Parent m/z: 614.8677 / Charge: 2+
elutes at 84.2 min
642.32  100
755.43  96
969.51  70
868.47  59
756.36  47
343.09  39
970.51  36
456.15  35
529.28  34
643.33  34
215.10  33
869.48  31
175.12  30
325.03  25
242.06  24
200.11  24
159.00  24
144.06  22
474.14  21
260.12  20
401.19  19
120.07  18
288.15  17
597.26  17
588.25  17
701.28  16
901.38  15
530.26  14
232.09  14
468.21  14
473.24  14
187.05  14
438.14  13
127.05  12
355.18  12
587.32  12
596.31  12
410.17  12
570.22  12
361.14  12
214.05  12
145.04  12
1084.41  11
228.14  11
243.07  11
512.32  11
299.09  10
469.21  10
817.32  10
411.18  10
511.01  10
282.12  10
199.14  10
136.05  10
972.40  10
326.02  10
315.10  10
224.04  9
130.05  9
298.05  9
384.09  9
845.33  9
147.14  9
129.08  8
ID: [Carbamidomethyl]-DSTLILQLLR - low; D[Carbamidomethyl]STLILQLLR - very low
Positional isomers that this scan does not fully resolve.
Ion assignments (top candidate):
- y1, 175.12
- a2, 232.09
- b2-H2O, 242.06
- b2, 260.12
- y2, 288.15
- b3-H2O, 343.09
- b3, 361.14
- y3, 401.19
- b4-H2O, 456.15
- b4, 474.14
- y4, 529.28
- y4 iso1, 530.26
- b5, 587.32
- y5, 642.32
- y5 iso1, 643.33
- y6, 755.43
- y6 iso1, 756.36
- y7, 868.47
- y7 iso1, 869.48
- y8, 969.51
- y8 iso1, 970.51

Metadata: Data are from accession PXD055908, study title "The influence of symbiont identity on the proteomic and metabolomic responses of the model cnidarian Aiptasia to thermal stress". Source species: Exaiptasia diaphana. The proteins had been digested by trypsin. Data were collected with HCD fragmentation on Orbitrap Fusion Lumos. Fragment masses are of low resolution, good to about 0.5 m/z.